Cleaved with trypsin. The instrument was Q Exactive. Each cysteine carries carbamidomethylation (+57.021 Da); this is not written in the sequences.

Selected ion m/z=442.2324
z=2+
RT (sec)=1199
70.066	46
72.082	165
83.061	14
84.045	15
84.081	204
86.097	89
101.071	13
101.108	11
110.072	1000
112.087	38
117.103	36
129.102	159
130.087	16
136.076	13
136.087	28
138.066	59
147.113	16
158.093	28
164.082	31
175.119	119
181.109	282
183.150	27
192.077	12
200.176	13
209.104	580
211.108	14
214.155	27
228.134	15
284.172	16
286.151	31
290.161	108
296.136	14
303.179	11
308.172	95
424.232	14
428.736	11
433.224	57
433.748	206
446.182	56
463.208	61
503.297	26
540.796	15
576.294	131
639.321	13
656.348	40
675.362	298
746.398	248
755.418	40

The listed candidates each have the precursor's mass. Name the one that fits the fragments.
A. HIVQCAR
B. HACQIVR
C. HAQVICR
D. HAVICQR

D (HAVICQR).

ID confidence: 99%
Peak annotations:
ion	m/z
y1	175.119
y2	303.179
y3	463.208
y4	576.294
y5	675.362
y6	746.398
b2	209.104
b3	308.172
y1-17	158.093
y2-17	286.151
y3-17	446.182
b3-18	290.161
a2	181.109
precursor-18^2	433.224
immonium V	72.082
immonium Q-17	84.045
immonium L/I	86.097
immonium Q	101.071
immonium H	110.072
immonium R-17	112.087